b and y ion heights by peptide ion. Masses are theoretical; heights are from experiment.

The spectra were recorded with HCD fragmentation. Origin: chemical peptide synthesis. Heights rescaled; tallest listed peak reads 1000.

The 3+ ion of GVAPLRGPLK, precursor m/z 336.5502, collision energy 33
m/z:147.113; height:1000; ion:y1 | m/z:157.097; height:539; ion:b2 | m/z:228.134; height:47; ion:b3 |
m/z:260.197; height:241; ion:y2 | m/z:342.232; height:48; ion:y6++ | m/z:390.758; height:775; ion:y7++ |
m/z:414.271; height:95; ion:y4 | m/z:426.277; height:116; ion:y8++ | m/z:570.372; height:168; ion:y5 |
m/z:683.456; height:645; ion:y6 | m/z:780.509; height:337; ion:y7

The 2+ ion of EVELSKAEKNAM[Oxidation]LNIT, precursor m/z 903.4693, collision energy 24
m/z:229.118; height:49; ion:b2 | m/z:233.150; height:17; ion:y2 | m/z:347.193; height:24; ion:y3 |
m/z:358.161; height:145; ion:b3 | m/z:460.277; height:34; ion:y4 | m/z:471.245; height:63; ion:b4 |
m/z:558.277; height:66; ion:b5 | m/z:600.317; height:8; ion:b11++ | m/z:607.312; height:31; ion:y5 |
m/z:624.834; height:5; ion:y11++ | m/z:668.350; height:24; ion:y12++ | m/z:673.835; height:34; ion:b12++ |
m/z:678.349; height:14; ion:y6 | m/z:686.372; height:37; ion:b6 | m/z:724.893; height:66; ion:y13++ |
m/z:730.377; height:155; ion:b13++ | m/z:757.409; height:81; ion:b7 | m/z:787.398; height:408; ion:b14++ |
m/z:789.414; height:76; ion:y14++ | m/z:792.392; height:19; ion:y7 | m/z:838.948; height:24; ion:y15++ |
m/z:843.940; height:1000; ion:b15++ | m/z:886.452; height:198; ion:b8 | m/z:920.487; height:65; ion:y8 |
m/z:1014.547; height:51; ion:b9 | m/z:1049.530; height:53; ion:y9 | m/z:1120.567; height:92; ion:y10 |
m/z:1128.589; height:26; ion:b10 | m/z:1199.627; height:53; ion:b11 | m/z:1248.662; height:40; ion:y11 |
m/z:1335.694; height:50; ion:y12 | m/z:1346.662; height:53; ion:b12 | m/z:1448.778; height:12; ion:y13 |
m/z:1459.746; height:43; ion:b13 | m/z:1573.789; height:6; ion:b14 | m/z:1577.820; height:7; ion:y14

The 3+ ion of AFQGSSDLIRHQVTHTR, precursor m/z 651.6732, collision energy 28
m/z:175.119; height:62; ion:y1 | m/z:219.113; height:96; ion:b2 | m/z:347.171; height:47; ion:b3 |
m/z:574.326; height:33; ion:y9++ | m/z:630.868; height:38; ion:y10++ | m/z:688.381; height:49; ion:y11++ |
m/z:731.897; height:101; ion:y12++ | m/z:775.413; height:155; ion:y13++ | m/z:803.924; height:1000; ion:y14++ |
m/z:867.953; height:455; ion:y15++

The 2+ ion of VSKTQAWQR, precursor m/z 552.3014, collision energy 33
m/z:175.119; height:225; ion:y1 | m/z:187.108; height:70; ion:b2 | m/z:303.178; height:103; ion:y2 |
m/z:416.250; height:52; ion:b4 | m/z:459.251; height:349; ion:y7++ | m/z:489.257; height:170; ion:y3 |
m/z:502.767; height:533; ion:y8++ | m/z:560.294; height:280; ion:y4 | m/z:688.353; height:541; ion:y5 |
m/z:789.400; height:1000; ion:y6 | m/z:917.495; height:161; ion:y7 | m/z:1004.527; height:114; ion:y8

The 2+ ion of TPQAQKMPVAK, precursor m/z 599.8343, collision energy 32
m/z:147.113; height:236; ion:y1 | m/z:199.108; height:156; ion:b2 | m/z:218.150; height:435; ion:y2 |
m/z:317.218; height:50; ion:y3 | m/z:327.166; height:81; ion:b3 | m/z:393.202; height:6; ion:b7++ |
m/z:398.203; height:152; ion:b4 | m/z:414.271; height:511; ion:y4 | m/z:436.755; height:26; ion:y8++ |
m/z:441.729; height:50; ion:b8++ | m/z:491.263; height:28; ion:b9++ | m/z:500.784; height:201; ion:y9++ |
m/z:526.262; height:122; ion:b5 | m/z:526.781; height:61; ion:b10++ | m/z:545.312; height:229; ion:y5 |
m/z:549.310; height:1000; ion:y10++ | m/z:654.357; height:96; ion:b6 | m/z:673.407; height:190; ion:y6 |
m/z:785.397; height:222; ion:b7 | m/z:801.465; height:202; ion:y7 | m/z:872.502; height:506; ion:y8 |
m/z:882.450; height:25; ion:b8 | m/z:981.519; height:123; ion:b9 | m/z:1000.561; height:214; ion:y9 |
m/z:1052.556; height:105; ion:b10 | m/z:1097.614; height:24; ion:y10

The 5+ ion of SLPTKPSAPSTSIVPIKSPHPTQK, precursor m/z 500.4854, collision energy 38
m/z:147.113; height:219; ion:y1 | m/z:201.123; height:683; ion:b2 | m/z:237.140; height:98; ion:y4++ |
m/z:275.171; height:133; ion:y2 | m/z:305.669; height:37; ion:y5++ | m/z:354.195; height:51; ion:y6++ |
m/z:376.219; height:169; ion:y3 | m/z:378.221; height:234; ion:y10+++ | m/z:397.711; height:29; ion:y7++ |
m/z:461.759; height:270; ion:y8++ | m/z:473.272; height:1000; ion:y4 | m/z:518.301; height:97; ion:y9++ |
m/z:534.290; height:24; ion:b11++ | m/z:566.827; height:847; ion:y10++ | m/z:610.331; height:175; ion:y5 |
m/z:616.362; height:133; ion:y11++ | m/z:624.372; height:43; ion:b6 | m/z:707.383; height:491; ion:y6 |
m/z:708.400; height:192; ion:b21+++ | m/z:794.416; height:440; ion:y7 | m/z:922.510; height:513; ion:y8 |
m/z:986.547; height:39; ion:y19++ | m/z:1035.595; height:111; ion:y9 | m/z:1067.573; height:70; ion:b11 |
m/z:1132.647; height:325; ion:y10 | m/z:1231.716; height:42; ion:y11

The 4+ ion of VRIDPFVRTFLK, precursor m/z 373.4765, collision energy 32
m/z:147.113; height:470; ion:y1 | m/z:242.648; height:41; ion:b4++ | m/z:256.177; height:323; ion:b2 |
m/z:260.197; height:135; ion:y2 | m/z:369.261; height:53; ion:b3 | m/z:382.245; height:100; ion:y6++ |
m/z:455.779; height:138; ion:y7++ | m/z:484.288; height:1000; ion:b4 | m/z:504.305; height:192; ion:y8++ |
m/z:508.313; height:53; ion:y4 | m/z:581.341; height:40; ion:b5 | m/z:763.482; height:69; ion:y6 |
m/z:910.551; height:127; ion:y7

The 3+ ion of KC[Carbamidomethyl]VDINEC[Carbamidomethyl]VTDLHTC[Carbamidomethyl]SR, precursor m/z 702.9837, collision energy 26
m/z:175.119; height:74; ion:y1 | m/z:262.151; height:83; ion:y2 | m/z:289.133; height:166; ion:b2 |
m/z:330.648; height:270; ion:y5++ | m/z:387.190; height:443; ion:y6++ | m/z:388.201; height:109; ion:b3 |
m/z:422.182; height:200; ion:y3 | m/z:430.203; height:128; ion:b7++ | m/z:444.703; height:127; ion:y7++ |
m/z:495.227; height:282; ion:y8++ | m/z:503.228; height:184; ion:b4 | m/z:510.218; height:80; ion:b8++ |
m/z:523.229; height:626; ion:y4 | m/z:544.761; height:68; ion:y9++ | m/z:559.752; height:27; ion:b9++ |
m/z:610.276; height:116; ion:b10++ | m/z:616.312; height:181; ion:b5 | m/z:624.777; height:190; ion:y10++ |
m/z:660.288; height:850; ion:y5 | m/z:667.789; height:112; ion:b11++ | m/z:689.298; height:151; ion:y11++ |
m/z:730.355; height:109; ion:b6 | m/z:746.319; height:293; ion:y12++ | m/z:773.372; height:235; ion:y6 |
m/z:792.861; height:181; ion:b13++ | m/z:802.861; height:270; ion:y13++ | m/z:843.385; height:83; ion:b14++ |
m/z:859.398; height:223; ion:b7 | m/z:860.375; height:444; ion:y14++ | m/z:888.399; height:287; ion:y7 |
m/z:909.909; height:562; ion:y15++ | m/z:989.447; height:680; ion:y8 | m/z:989.924; height:1000; ion:y16++ |
m/z:1019.428; height:186; ion:b8 | m/z:1088.515; height:156; ion:y9 | m/z:1118.497; height:96; ion:b9 |
m/z:1248.546; height:89; ion:y10 | m/z:1334.572; height:169; ion:b11 | m/z:1447.656; height:98; ion:b12

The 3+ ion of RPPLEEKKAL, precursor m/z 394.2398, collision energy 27
m/z:132.102; height:156; ion:y1 | m/z:176.111; height:123; ion:b3++ | m/z:203.139; height:56; ion:y2 |
m/z:230.168; height:34; ion:y4++ | m/z:254.161; height:1000; ion:b2 | m/z:294.689; height:212; ion:y5++ |
m/z:297.174; height:23; ion:b5++ | m/z:331.234; height:209; ion:y3 | m/z:351.214; height:78; ion:b3 |
m/z:359.211; height:57; ion:y6++ | m/z:459.329; height:216; ion:y4 | m/z:464.298; height:668; ion:b4 |
m/z:489.790; height:210; ion:b8++ | m/z:512.805; height:136; ion:y9++ | m/z:525.309; height:280; ion:b9++ |
m/z:588.372; height:280; ion:y5 | m/z:593.341; height:552; ion:b5 | m/z:717.414; height:357; ion:y6 |
m/z:722.383; height:103; ion:b6 | m/z:830.498; height:53; ion:y7 | m/z:850.478; height:158; ion:b7 |
m/z:927.551; height:30; ion:y8

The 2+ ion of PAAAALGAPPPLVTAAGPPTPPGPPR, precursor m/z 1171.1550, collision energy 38
m/z:169.097; height:445; ion:b2 | m/z:175.119; height:68; ion:y1 | m/z:240.134; height:928; ion:b3 |
m/z:272.172; height:27; ion:y2 | m/z:311.171; height:833; ion:b4 | m/z:369.224; height:98; ion:y3 |
m/z:382.208; height:583; ion:b5 | m/z:426.246; height:32; ion:y4 | m/z:495.293; height:108; ion:b6 |
m/z:523.299; height:70; ion:y5 | m/z:552.314; height:237; ion:b7 | m/z:620.352; height:482; ion:y6 |
m/z:623.351; height:81; ion:b8 | m/z:721.399; height:33; ion:y7 | m/z:811.457; height:351; ion:y17++ |
m/z:818.452; height:93; ion:y8 | m/z:859.983; height:70; ion:y18++ | m/z:915.505; height:397; ion:y9 |
m/z:972.526; height:313; ion:y10 | m/z:1043.563; height:236; ion:y11 | m/z:1114.600; height:177; ion:y12 |
m/z:1215.648; height:331; ion:y13 | m/z:1314.716; height:169; ion:y14 | m/z:1427.801; height:73; ion:y15 |
m/z:1524.853; height:313; ion:y16 | m/z:1621.906; height:386; ion:y17 | m/z:1718.959; height:1000; ion:y18 |
m/z:1789.996; height:40; ion:y19 | m/z:1847.017; height:128; ion:y20